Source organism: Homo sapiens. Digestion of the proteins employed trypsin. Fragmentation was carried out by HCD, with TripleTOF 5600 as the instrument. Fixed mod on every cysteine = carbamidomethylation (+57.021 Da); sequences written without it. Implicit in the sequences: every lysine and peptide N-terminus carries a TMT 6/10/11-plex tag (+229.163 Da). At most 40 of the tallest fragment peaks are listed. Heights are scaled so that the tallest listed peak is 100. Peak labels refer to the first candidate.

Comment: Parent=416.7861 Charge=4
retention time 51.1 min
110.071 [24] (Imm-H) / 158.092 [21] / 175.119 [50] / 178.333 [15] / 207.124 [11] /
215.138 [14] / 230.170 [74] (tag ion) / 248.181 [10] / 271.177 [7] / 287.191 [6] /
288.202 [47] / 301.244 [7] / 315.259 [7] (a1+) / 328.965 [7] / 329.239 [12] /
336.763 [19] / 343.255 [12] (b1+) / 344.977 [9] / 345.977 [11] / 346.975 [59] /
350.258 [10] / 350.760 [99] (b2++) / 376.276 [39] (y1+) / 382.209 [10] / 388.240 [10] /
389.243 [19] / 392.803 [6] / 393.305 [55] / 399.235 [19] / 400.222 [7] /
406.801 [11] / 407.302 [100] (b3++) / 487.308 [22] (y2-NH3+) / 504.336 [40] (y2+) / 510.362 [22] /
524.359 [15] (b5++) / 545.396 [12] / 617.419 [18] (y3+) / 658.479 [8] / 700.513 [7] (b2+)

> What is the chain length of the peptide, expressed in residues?
The peptide has 8 residues.

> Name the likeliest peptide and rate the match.
LKIPHLQK
Certainty: 0.99
Other contenders: nothing close

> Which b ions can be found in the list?
b1, b2, b3 and b5.